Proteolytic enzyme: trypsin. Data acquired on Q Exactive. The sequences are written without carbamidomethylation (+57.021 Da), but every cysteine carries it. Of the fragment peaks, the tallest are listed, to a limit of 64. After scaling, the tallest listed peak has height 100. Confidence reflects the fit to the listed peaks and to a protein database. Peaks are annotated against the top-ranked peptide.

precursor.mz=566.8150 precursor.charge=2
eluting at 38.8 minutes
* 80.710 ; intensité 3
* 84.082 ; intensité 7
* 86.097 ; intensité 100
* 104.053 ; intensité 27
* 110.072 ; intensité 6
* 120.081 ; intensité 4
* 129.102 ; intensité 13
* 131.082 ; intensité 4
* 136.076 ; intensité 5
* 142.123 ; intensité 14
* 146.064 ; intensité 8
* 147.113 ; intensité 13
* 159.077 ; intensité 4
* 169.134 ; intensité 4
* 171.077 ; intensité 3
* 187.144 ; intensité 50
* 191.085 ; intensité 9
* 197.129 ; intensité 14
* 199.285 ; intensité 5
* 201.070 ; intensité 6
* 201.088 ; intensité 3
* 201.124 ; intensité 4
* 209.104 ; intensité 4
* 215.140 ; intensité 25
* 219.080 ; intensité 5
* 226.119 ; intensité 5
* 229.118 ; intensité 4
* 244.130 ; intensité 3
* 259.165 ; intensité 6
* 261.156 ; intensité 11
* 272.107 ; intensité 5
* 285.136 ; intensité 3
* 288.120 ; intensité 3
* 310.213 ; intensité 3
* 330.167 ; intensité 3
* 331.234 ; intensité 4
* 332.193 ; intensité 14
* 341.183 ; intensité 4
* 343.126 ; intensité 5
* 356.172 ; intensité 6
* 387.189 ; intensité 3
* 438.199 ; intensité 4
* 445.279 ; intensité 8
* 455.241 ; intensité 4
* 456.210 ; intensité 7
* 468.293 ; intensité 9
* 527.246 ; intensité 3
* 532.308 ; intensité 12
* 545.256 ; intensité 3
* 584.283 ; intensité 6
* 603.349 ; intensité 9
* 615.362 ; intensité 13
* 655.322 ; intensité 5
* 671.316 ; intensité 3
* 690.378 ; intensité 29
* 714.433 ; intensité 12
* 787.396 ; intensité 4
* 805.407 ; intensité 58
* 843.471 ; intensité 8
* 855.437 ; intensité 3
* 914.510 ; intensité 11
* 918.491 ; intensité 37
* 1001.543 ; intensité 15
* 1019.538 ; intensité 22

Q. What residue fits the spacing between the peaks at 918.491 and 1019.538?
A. Gap: 101.047 | Match: threonine (T) | Residue mass: 101.048

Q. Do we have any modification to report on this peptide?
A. No, none.

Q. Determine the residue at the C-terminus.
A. Lysine [K].

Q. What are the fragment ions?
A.
- imm(K-NH3), 84.082
- imm(L/I), 86.097
- y1-H2O, 129.102
- int. SA-CO, 131.082
- y1, 147.113
- int. SA, 159.077
- a2, 187.144
- b2-H2O, 197.129
- int. SL, 201.124
- b2, 215.140
- int. ID, 229.118
- y2-NH3, 244.130
- y2, 261.156
- b3-H2O, 310.213
- int. TID, 330.167
- y3, 332.193
- int. IDSA, 387.189
- y4, 445.279
- y5, 532.308
- y6, 603.349
- y7, 690.378
- y8-H2O, 787.396
- y8, 805.407
- y9, 918.491
- y10, 1019.538

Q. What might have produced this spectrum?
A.
1. ITIDSASLANK: 99%
Probable co-eluting peptide: MSAEVFHALK, charge 2, m/z 566.80; its peaks: b2 219.080, y3 331.234, y4 468.293, y5 615.362, y6 714.433, y7 843.471, y8 914.510, y9 1001.543